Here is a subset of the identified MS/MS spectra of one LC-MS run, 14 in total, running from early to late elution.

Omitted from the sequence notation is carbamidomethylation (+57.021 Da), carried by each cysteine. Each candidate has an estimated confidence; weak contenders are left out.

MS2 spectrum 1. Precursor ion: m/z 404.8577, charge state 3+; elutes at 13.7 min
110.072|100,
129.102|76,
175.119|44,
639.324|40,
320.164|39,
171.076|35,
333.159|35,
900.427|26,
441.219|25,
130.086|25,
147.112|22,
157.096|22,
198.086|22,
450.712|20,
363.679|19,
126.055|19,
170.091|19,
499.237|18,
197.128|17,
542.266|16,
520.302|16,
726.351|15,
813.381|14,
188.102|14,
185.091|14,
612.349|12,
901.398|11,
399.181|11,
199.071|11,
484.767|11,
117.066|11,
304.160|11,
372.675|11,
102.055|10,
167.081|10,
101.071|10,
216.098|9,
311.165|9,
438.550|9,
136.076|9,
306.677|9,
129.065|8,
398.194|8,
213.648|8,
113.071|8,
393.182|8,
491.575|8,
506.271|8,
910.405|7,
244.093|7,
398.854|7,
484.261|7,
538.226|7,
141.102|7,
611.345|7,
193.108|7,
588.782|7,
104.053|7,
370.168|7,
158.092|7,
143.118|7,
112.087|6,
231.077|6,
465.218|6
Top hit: QSPSSSPTHER [0.99]
Error: -1.5 ppm
Bonds covered: 9 of 10
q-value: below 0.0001
Order not fixed by the main ion series: Q1-S2
What each peak is: 101.07 [a1] | 102.06 [immonium E] | 110.07 [immonium H] | 112.09 [immonium R-NH3] | 157.10 [int. SP-CO] | 158.09 [y1-NH3] | 167.08 [int. SP-H2O] | 175.12 [y1] | 185.09 [int. SP] | 188.10 [a2] | 198.09 [b2-H2O] | 199.07 [b2-NH3] | 216.10 [b2] | 304.16 [y2] | 320.16 [y5 2+] | 333.16 [y9 3+] | 363.68 [y6 2+] | 398.19 [y7-H2O 2+] | 398.85 [precursor-H2O 3+] | 399.18 [precursor-NH3 3+] | 441.22 [y3] | 450.71 [y8 2+] | 499.24 [y9 2+] | 542.27 [y4] | 639.32 [y5] | 726.35 [y6] | 813.38 [y7]

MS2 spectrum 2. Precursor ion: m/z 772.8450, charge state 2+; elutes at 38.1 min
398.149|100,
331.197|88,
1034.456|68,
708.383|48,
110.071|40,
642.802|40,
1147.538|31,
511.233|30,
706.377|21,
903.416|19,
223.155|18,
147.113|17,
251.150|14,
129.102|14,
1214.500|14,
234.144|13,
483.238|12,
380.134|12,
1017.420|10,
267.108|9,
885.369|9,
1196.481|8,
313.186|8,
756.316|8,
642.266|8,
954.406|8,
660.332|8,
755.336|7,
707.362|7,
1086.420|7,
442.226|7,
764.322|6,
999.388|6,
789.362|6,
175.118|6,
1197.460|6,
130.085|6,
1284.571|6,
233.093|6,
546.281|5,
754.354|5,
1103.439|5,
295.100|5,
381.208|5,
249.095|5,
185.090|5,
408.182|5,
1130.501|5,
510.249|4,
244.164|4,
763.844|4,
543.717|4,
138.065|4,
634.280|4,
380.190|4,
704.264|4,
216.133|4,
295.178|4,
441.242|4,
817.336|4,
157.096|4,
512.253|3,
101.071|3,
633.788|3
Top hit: MEHIMNENSQPSK [0.99]
Error: -0.3 ppm
Bonds covered: 11 of 12
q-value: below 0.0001
Order not fixed by the main ion series: M1-E2
What each peak is: 101.07 [immonium Q] | 110.07 [immonium H] | 129.10 [y1-H2O] | 130.09 [y1-NH3] | 147.11 [y1] | 157.10 [int. PS-CO] | 185.09 [int. PS] | 216.13 [y2-H2O] | 223.16 [int. HI-CO] | 233.09 [a2] | 234.14 [y2] | 251.15 [int. HI] | 267.11 [int. EH] | 313.19 [y3-H2O] | 331.20 [y3] | 380.13 [b3-H2O] | 380.19 [int. EHI] | 398.15 [b3] | 441.24 [y4-H2O] | 442.23 [y4-NH3] | 483.24 [a4] | 511.23 [b4] | 543.72 [b9 2+] | 546.28 [y5] | 633.79 [y11-H2O 2+] | 634.28 [y11-NH3 2+] | 642.27 [b5] | 642.80 [y11 2+] | 660.33 [y6] | 756.32 [b6] | 763.84 [precursor-H2O 2+] | 764.32 [precursor-NH3 2+] | 789.36 [y7] | 885.37 [b7] | 903.42 [y8] | 999.39 [b8] | 1017.42 [y9-NH3] | 1034.46 [y9] | 1086.42 [b9] | 1130.50 [y10-NH3] | 1147.54 [y10] | 1196.48 [b10-H2O] | 1197.46 [b10-NH3] | 1214.50 [b10]

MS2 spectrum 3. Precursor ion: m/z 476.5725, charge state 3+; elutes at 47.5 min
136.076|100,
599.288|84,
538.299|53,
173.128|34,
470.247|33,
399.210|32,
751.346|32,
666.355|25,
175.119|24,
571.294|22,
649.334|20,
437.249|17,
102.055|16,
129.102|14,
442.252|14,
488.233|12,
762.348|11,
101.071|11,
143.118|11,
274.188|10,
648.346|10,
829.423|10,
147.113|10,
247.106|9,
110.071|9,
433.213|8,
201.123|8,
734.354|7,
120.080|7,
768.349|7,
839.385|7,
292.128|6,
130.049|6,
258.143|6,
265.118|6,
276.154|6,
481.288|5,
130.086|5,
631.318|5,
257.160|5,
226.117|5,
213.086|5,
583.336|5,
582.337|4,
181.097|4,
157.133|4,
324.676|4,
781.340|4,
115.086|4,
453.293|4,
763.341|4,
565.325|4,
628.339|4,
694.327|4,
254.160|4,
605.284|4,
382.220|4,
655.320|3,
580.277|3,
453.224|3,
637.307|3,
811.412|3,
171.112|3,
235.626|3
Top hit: RANGAEYQTYVR [0.99]
Error: +0.2 ppm
Bonds covered: 8 of 11
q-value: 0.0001
Order not fixed by the main ion series: R1-G4
What each peak is: 101.07 [immonium Q] | 102.06 [immonium E] | 136.08 [immonium Y] | 175.12 [y1] | 235.63 [b5 2+] | 247.11 [int. TY-H2O] | 257.16 [y2-NH3] | 265.12 [int. TY] | 274.19 [y2] | 292.13 [int. YQ] | 324.68 [y5-H2O 2+] | 399.21 [b4] | 437.25 [y3] | 442.25 [a5] | 453.22 [b5-NH3] | 470.25 [b5] | 538.30 [y4] | 571.29 [a6] | 599.29 [b6] | 648.35 [y5-H2O] | 649.33 [y5-NH3] | 666.36 [y5] | 734.35 [a7] | 762.35 [b7] | 811.41 [y6-H2O] | 829.42 [y6]
Probable co-eluting peptide: RPQVTLQDPDEK (3+), giving 147.11 [y1] | 254.16 [b2] | 276.15 [y2] | 382.22 [b3] | 481.29 [b4] | 488.23 [y4] | 582.34 [b5]

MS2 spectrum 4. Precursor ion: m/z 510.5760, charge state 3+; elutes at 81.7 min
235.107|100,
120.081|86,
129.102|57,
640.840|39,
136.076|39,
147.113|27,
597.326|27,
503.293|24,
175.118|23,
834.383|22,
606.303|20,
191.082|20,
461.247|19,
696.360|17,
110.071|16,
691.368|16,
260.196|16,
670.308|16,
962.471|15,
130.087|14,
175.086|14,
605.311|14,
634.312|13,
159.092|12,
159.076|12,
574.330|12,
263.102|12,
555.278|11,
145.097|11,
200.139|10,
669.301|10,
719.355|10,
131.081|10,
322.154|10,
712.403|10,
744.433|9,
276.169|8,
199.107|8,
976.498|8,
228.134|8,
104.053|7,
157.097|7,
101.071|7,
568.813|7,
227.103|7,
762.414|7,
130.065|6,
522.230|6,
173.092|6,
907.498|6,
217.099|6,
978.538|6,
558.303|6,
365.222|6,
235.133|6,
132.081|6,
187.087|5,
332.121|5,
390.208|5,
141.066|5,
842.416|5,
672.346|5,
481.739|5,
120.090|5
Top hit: DFSAFKDTDNELK [0.99]
Error: +1.1 ppm
Bonds covered: 7 of 12
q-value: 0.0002
Order not fixed by the main ion series: D1-F2, S3-A4, T8-E11
What each peak is: 120.08 [immonium F] | 129.10 [y1-H2O] | 130.09 [y1-NH3] | 147.11 [y1] | 235.11 [a2] | 260.20 [y2] | 263.10 [b2] | 332.12 [b3-H2O] | 481.74 [y8 2+] | 555.28 [y9 2+] | 634.31 [y11 2+] | 719.36 [y6] | 834.38 [y7] | 962.47 [y8]
Probable co-eluting peptide: TAIQHAYGLLASQR (3+), giving 173.09 [b2] | 175.12 [y1] | 390.21 [y3] | 461.25 [y4] | 574.33 [y5] | 744.43 [y7] | 842.42 [b8] | 907.50 [y8] | 978.54 [y9]

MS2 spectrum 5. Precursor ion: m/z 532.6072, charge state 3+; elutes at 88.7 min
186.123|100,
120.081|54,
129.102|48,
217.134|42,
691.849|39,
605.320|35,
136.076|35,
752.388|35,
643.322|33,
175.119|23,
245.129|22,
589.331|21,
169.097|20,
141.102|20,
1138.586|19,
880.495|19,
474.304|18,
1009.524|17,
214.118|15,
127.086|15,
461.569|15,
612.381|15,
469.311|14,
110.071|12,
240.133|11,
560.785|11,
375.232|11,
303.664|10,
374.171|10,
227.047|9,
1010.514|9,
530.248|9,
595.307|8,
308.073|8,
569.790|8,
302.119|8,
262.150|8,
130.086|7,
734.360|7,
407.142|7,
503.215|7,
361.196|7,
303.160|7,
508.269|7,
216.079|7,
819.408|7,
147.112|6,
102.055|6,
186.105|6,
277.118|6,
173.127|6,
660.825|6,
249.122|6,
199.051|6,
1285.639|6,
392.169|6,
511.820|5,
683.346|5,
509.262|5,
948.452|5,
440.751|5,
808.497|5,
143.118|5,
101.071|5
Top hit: NVPFEEKYDVLSR [0.99]
Error: +0.4 ppm
Bonds covered: 11 of 12
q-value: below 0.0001
Order not fixed by the main ion series: N1-V2
What each peak is: 102.06 [immonium E] | 120.08 [immonium F] | 136.08 [immonium Y] | 175.12 [y1] | 186.12 [a2] | 214.12 [b2] | 245.13 [y2-NH3] | 249.12 [int. FE-CO] | 262.15 [y2] | 277.12 [int. FE] | 374.17 [int. PFE] | 375.23 [y3] | 440.75 [y7 2+] | 461.57 [y11 3+] | 474.30 [y4] | 503.22 [int. PFEE] | 560.79 [y9-H2O 2+] | 569.79 [y9 2+] | 589.33 [y5] | 643.32 [y10 2+] | 683.35 [y11-NH3 2+] | 691.85 [y11 2+] | 752.39 [y6] | 880.50 [y7] | 1009.52 [y8] | 1138.59 [y9] | 1285.64 [y10]

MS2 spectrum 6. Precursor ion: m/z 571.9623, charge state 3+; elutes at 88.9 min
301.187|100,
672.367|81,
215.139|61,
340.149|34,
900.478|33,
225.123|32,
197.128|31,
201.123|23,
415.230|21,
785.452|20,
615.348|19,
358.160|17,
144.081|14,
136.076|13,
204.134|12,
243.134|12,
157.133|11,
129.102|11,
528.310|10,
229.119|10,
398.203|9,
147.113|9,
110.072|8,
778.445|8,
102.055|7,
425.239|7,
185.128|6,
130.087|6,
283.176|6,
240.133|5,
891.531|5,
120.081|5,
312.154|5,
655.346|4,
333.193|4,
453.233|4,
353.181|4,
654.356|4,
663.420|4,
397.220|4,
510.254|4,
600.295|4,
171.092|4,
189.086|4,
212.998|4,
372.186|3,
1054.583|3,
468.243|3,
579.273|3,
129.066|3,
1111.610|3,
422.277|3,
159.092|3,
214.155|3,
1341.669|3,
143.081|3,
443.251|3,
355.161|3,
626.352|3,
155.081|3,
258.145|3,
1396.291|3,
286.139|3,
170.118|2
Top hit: LASTDDGYIDLQFKK [0.90]
Error: +1.7 ppm
Bonds covered: 9 of 14
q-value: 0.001
Order not fixed by the main ion series: L1-A2, S3-T4, L11-Q12, F13-K14
What each peak is: 120.08 [immonium F] | 129.10 [y1-H2O] | 130.09 [y1-NH3] | 136.08 [immonium Y] | 147.11 [y1] | 157.13 [a2] | 185.13 [b2] | 422.28 [y3] | 663.42 [y5] | 778.45 [y6] | 891.53 [y7] | 1054.58 [y8] | 1111.61 [y9] | 1341.67 [y11]
Probable co-eluting peptide: ELDLGSLNPGK (2+), giving 204.13 [y2] | 243.13 [b2] | 301.19 [y3] | 358.16 [b3] | 415.23 [y4] | 528.31 [y5] | 615.35 [y6] | 672.37 [y7] | 785.45 [y8] | 900.48 [y9]

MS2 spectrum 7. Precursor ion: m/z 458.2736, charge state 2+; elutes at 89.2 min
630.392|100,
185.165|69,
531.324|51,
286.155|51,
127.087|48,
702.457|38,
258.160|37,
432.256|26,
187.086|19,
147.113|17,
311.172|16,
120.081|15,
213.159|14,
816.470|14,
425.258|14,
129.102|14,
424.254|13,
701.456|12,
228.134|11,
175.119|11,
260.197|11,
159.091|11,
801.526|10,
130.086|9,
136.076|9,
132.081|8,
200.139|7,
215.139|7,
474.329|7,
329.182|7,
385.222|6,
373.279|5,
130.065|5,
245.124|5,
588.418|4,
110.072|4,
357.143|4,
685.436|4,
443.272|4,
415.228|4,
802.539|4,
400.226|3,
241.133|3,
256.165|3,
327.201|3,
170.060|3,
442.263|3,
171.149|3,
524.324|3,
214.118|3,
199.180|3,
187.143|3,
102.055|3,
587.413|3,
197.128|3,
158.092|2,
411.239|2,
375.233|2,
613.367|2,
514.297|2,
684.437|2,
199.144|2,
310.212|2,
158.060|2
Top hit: VWVVGLSR [0.99]
Error: -1.2 ppm
Bonds covered: 6 of 7
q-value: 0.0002
Order not fixed by the main ion series: L6-S7
What each peak is: 158.09 [y1-NH3] | 159.09 [immonium W] | 171.15 [int. VV-CO] | 175.12 [y1] | 199.14 [int. VV] | 245.12 [y2-NH3] | 256.17 [int. VVG] | 258.16 [a2] | 286.16 [b2] | 375.23 [y3] | 385.22 [b3] | 400.23 [y7-NH3 2+] | 415.23 [y4-NH3] | 432.26 [y4] | 514.30 [y5-NH3] | 531.32 [y5] | 613.37 [y6-NH3] | 630.39 [y6] | 816.47 [y7]
Probable co-eluting peptide: LVNITIIK (2+), giving 147.11 [y1] | 213.16 [b2] | 260.20 [y2] | 327.20 [b3] | 373.28 [y3] | 474.33 [y4] | 587.41 [y5] | 701.46 [y6]

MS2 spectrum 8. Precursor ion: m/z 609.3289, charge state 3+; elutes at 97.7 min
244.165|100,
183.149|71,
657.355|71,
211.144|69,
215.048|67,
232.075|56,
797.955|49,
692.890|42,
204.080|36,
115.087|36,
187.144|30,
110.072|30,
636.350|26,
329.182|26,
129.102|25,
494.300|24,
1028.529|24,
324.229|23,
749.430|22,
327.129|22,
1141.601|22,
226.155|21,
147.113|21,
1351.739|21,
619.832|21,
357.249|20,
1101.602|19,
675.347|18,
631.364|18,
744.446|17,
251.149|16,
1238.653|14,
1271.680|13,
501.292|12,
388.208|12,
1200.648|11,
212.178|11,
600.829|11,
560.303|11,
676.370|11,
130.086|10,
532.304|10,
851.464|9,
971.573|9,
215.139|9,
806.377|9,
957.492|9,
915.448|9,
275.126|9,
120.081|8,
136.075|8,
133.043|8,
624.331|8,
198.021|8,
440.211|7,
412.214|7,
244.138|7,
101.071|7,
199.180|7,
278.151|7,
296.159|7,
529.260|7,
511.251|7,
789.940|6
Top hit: ACPLLANDNILHHLPK [0.99]
Error: -1.1 ppm
Bonds covered: 12 of 15
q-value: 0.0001
Order not fixed by the main ion series: A1-C2, N7-D8, N9-I10
What each peak is: 110.07 [immonium H] | 129.10 [y1-H2O] | 130.09 [y1-NH3] | 133.04 [immonium C(cam)] | 147.11 [y1] | 204.08 [a2] | 226.16 [y2-H2O] | 232.08 [b2] | 244.17 [y2] | 324.23 [int. PLL] | 357.25 [y3] | 388.21 [int. LHH] | 494.30 [y4] | 501.29 [int. ILHH] | 532.30 [y14 3+] | 600.83 [y10 2+] | 624.33 [int. PLLAND] | 631.36 [y5] | 636.35 [y11 2+] | 692.89 [y12 2+] | 744.45 [y6] | 749.43 [y13 2+] | 797.96 [y14 2+] | 971.57 [y8] | 1200.65 [y10] | 1271.68 [y11]

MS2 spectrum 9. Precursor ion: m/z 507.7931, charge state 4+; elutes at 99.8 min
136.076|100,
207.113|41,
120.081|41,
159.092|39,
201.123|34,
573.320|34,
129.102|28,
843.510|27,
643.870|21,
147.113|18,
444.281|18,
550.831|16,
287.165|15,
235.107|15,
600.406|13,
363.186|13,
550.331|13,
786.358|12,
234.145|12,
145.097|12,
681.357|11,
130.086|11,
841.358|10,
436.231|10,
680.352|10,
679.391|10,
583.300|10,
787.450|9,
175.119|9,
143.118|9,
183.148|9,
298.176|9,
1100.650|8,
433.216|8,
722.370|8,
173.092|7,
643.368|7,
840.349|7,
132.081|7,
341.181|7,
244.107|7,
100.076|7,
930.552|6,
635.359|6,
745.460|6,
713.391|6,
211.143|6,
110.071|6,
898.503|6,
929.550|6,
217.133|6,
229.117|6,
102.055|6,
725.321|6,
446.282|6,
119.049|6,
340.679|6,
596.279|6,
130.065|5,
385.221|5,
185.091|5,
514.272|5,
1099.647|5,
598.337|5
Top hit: RLDQSIGKPSLFIPISEK [0.90]
Error: +0.9 ppm
Bonds covered: 7 of 17
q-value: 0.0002
Order not fixed by the main ion series: R1-D3, Q4-I6, G7-K8, P9-L11, F12-I13, P14-I15, S16-E17
What each peak is: 102.06 [immonium E] | 120.08 [immonium F] | 129.10 [y1-H2O] | 130.09 [y1-NH3] | 147.11 [y1] | 173.09 [y3-H2O 2+] | 287.17 [y5 2+] | 298.18 [int. PSL] | 363.19 [y3] | 385.22 [b3] | 573.32 [y5] | 598.34 [b11 2+] | 713.39 [b6] | 898.50 [b8]
Probable co-eluting peptide: RFEYEDPFFNR (3+), giving 175.12 [y1] | 433.22 [b3] | 436.23 [y3] | 583.30 [y4] | 596.28 [b4] | 680.35 [y5] | 725.32 [b5] | 840.35 [b6]

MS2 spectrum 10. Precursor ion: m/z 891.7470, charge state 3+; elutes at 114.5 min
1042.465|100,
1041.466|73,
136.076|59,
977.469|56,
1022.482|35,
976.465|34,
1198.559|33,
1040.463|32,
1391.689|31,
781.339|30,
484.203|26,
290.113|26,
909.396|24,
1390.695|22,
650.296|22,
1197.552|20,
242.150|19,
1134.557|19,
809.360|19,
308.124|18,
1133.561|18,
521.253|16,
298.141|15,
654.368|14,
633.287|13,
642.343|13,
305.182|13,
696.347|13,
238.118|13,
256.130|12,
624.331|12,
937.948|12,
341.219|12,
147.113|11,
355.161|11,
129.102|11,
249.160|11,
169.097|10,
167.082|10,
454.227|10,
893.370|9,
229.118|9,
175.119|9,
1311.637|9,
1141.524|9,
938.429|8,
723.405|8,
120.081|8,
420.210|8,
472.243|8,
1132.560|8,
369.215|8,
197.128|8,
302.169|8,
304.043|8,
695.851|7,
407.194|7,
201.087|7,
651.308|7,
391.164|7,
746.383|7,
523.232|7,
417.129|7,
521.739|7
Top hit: GSYVTYEPAEGEPSAILQMETDSAK [0.90]
Error: +1.1 ppm
Bonds covered: 11 of 24
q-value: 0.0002
Order not fixed by the main ion series: G1-Y3, T5-E12, P13-I16, S23-A24
What each peak is: 129.10 [y1-H2O] | 136.08 [immonium Y] | 147.11 [y1] | 238.12 [int. PSA-H2O] | 256.13 [int. PSA] | 290.11 [b3-H2O] | 298.14 [int. EPA] | 305.18 [y3] | 308.12 [b3] | 355.16 [int. PAEG] | 369.22 [int. PSAI] | 407.19 [b4] | 420.21 [y4] | 484.20 [int. PAEGE] | 521.25 [y5] | 650.30 [y6] | 695.85 [y13 2+] | 781.34 [y7] | 909.40 [y8] | 1022.48 [y9] | 1390.70 [y13] | 1391.69 [y13 iso1]
Probable co-eluting peptide: AAVETLGVPCFLGGM[Oxidation]SR (2+), giving 175.12 [y1] | 242.15 [b3] | 472.24 [b5] | 523.23 [y5] | 642.34 [b7] | 1040.46 [y9]

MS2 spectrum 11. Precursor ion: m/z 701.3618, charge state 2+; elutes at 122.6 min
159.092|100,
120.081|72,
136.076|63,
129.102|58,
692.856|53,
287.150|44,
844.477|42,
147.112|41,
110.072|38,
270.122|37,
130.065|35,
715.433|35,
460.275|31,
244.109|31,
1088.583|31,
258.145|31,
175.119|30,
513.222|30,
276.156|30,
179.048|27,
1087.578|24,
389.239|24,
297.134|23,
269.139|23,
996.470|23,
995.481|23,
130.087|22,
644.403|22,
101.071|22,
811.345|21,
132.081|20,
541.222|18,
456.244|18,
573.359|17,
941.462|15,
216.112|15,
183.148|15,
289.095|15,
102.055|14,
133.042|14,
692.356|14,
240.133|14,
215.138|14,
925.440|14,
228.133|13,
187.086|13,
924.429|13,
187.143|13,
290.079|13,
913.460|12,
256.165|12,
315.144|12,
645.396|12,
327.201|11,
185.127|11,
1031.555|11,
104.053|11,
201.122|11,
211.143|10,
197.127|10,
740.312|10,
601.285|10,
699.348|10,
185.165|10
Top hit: QWGWEAALAIEK [0.99]
Error: +0.1 ppm
Bonds covered: 9 of 11
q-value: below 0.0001
Order not fixed by the main ion series: Q1-W2, G3-W4
What each peak is: 101.07 [a1] | 102.06 [immonium E] | 129.10 [y1-H2O] | 130.09 [y1-NH3] | 147.11 [y1] | 159.09 [immonium W] | 185.13 [int. AL] | 216.11 [int. WG-CO] | 244.11 [int. WG] | 256.17 [int. AAL] | 258.15 [y2-H2O] | 276.16 [y2] | 287.15 [a2] | 297.13 [b2-H2O] | 315.14 [b2] | 327.20 [int. AALA] | 389.24 [y3] | 460.28 [y4] | 541.22 [b4-NH3] | 573.36 [y5] | 644.40 [y6] | 692.36 [precursor-H2O 2+] | 715.43 [y7] | 740.31 [b6-H2O] | 811.35 [b7-H2O] | 844.48 [y8] | 924.43 [b8-H2O] | 925.44 [b8-H2O iso1] | 995.48 [b9-H2O] | 1087.58 [y10] | 1088.58 [y10 iso1]

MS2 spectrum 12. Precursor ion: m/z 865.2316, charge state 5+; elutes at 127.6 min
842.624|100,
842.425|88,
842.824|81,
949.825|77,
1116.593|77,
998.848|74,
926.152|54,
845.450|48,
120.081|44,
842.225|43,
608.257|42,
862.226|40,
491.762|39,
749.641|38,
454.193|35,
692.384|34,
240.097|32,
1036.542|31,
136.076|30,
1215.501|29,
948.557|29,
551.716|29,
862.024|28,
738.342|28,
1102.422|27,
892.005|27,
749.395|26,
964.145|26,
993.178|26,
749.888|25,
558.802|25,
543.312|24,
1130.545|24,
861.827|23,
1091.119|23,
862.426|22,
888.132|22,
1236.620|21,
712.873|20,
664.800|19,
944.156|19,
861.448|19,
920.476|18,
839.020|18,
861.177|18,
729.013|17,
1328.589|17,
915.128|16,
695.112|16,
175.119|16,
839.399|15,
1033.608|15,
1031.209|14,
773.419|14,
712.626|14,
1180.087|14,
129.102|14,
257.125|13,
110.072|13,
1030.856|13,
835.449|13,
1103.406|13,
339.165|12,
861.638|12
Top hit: DPNDHTVCYLLFANQSEKDILLRPELEELRNEHSAR [0.90]
Error: +0.7 ppm
Bonds covered: 13 of 35
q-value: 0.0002
Order not fixed by the main ion series: P2-Y9, S16-E17, K18-D19, I20-R23, P24-E28, L29-A35
What each peak is: 110.07 [immonium H] | 120.08 [immonium F] | 136.08 [immonium Y] | 175.12 [y1] | 491.76 [y8 2+] | 551.72 [b9 2+] | 608.26 [b10 2+] | 664.80 [b11 2+] | 692.38 [y17 3+] | 738.34 [b12 2+] | 773.42 [y19 3+] | 842.23 [y35 5+] | 842.43 [y35 5+ iso1] | 842.62 [y35 5+ iso2] | 842.82 [y35 5+ iso3] | 845.45 [y21 3+] | 861.64 [precursor-H2O 5+] | 861.83 [precursor-NH3 5+] | 862.02 [precursor-NH3 5+ iso1] | 862.23 [precursor-NH3 5+ iso2] | 862.43 [precursor-NH3 5+ iso3] | 888.13 [y22 3+] | 915.13 [b23 3+] | 926.15 [y23 3+] | 949.83 [y24 3+] | 998.85 [y25 3+] | 1036.54 [y26 3+] | 1102.42 [b9] | 1215.50 [b10] | 1328.59 [b11]

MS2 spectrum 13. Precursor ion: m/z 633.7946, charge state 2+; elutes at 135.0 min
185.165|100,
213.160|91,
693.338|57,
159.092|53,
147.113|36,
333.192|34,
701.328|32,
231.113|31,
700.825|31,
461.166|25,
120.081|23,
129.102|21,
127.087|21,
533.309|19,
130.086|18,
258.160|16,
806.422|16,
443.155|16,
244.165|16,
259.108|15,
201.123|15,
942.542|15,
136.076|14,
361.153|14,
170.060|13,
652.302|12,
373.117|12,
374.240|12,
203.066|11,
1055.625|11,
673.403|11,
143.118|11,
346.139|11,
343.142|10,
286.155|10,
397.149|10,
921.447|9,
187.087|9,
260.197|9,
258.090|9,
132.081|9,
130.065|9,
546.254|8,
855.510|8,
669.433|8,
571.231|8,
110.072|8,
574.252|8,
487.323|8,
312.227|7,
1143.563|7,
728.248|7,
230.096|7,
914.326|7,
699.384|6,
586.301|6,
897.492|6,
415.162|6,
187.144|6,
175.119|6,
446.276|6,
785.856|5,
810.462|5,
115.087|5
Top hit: [Gln->pyro-Glu]-QFSDICSLWK [0.99]
Error: -0.3 ppm
Bonds covered: 8 of 9
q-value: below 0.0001
Order not fixed by the main ion series: Q1-F2
What each peak is: 120.08 [immonium F] | 129.10 [y1-H2O] | 130.09 [y1-NH3] | 147.11 [y1] | 159.09 [immonium W] | 231.11 [a2] | 259.11 [b2] | 333.19 [y2] | 343.14 [int. ICS-H2O] | 346.14 [b3] | 361.15 [int. ICS] | 443.16 [b4-H2O] | 446.28 [y3] | 461.17 [b4] | 533.31 [y4] | 546.25 [a5] | 574.25 [b5] | 693.34 [y5] | 806.42 [y6] | 921.45 [y7]
Probable co-eluting peptide: VLVWPCDMSHWLNLK (3+), giving 213.16 [b2] | 260.20 [y2] | 312.23 [b3] | 374.24 [y3] | 487.32 [y4] | 673.40 [y5] | 810.46 [y6] | 897.49 [y7] | 1143.56 [y9]

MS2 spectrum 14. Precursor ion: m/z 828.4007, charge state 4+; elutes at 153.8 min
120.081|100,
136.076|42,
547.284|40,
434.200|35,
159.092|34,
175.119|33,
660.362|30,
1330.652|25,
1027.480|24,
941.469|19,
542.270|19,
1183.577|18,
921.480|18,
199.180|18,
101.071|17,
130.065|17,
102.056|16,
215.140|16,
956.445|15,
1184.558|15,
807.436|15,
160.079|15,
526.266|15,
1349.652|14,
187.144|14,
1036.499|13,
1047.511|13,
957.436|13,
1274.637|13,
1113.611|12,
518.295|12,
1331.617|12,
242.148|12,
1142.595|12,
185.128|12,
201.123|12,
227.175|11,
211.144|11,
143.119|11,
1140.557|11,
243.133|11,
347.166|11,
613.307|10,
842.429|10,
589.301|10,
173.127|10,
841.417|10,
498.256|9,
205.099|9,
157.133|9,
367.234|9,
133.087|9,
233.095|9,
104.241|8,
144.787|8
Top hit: MTPFSAIGLELWSMTSDIFFDNFIISGDR [0.90]
Error: +0.3 ppm
Bonds covered: 12 of 28
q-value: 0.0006
Order not fixed by the main ion series: M1-T2, P3-E10, L11-I18, G27-D28
What each peak is: 102.06 [immonium E] | 120.08 [immonium F] | 157.13 [int. AI-CO] | 159.09 [immonium W] | 173.13 [int. IS-CO] | 175.12 [y1] | 185.13 [int. AI] | 199.18 [int. II-CO] | 201.12 [int. IS] | 205.10 [a2] | 215.14 [int. LE-CO] | 227.18 [int. II] | 233.10 [b2] | 242.15 [int. AIG] | 243.13 [int. LE] | 347.17 [y3] | 434.20 [y4] | 547.28 [y5] | 660.36 [y6] | 807.44 [y7] | 921.48 [y8] | 1036.50 [y9] | 1047.51 [b10] | 1142.60 [b11-H2O] | 1183.58 [y10] | 1330.65 [y11]

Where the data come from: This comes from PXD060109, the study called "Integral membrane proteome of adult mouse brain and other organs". Organism(s): Mus musculus. Experimental condition: genotype: wild type; material: intestine; extract: integral membrane fraction (carbonate-extracted); time: adult. The proteins were cleaved with trypsin.